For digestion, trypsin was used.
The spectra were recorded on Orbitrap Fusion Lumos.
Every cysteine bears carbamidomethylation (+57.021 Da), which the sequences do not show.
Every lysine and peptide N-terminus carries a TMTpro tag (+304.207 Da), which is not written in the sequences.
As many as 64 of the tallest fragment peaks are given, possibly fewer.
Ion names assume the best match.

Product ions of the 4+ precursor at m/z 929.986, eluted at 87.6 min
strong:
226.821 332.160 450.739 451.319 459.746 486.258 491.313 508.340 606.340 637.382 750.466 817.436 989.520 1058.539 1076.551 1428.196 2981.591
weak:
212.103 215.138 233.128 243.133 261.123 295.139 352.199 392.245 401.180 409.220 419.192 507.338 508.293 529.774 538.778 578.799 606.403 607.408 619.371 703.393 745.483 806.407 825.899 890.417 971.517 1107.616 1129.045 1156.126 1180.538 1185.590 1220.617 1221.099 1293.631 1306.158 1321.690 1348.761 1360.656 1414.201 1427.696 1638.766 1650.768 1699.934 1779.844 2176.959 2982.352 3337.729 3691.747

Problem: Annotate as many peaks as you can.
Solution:
- int PN, 212.103
- int EI-CO, 215.138
- int PY-CO, 233.128
- int EI, 243.133
- int PY, 261.123
- int PYA, 332.160
- b1, 392.245
- int ASPY, 419.192
- y1, 451.319
- b2, 491.313
- y2, 508.340
- b3, 606.340
- y3-H2O, 619.371
- y3, 637.382
- b4, 703.393
- y4, 750.466
- b5, 817.436
- b7-H2O, 971.517
- b7, 989.520
- b8-H2O, 1058.539
- b8, 1076.551
- y7, 1107.616
- y10, 1348.761
- b24++, 1427.696
- b24++ M+1, 1428.196

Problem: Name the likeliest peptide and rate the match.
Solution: SVDPNTASPYASYLQYGHIAGIDEILEGK
Estimated confidence: confident

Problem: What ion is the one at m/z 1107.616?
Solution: The ion at m/z 1107.616 is y7, corresponding to the last 7 residues (DEILEGK), charge 1+.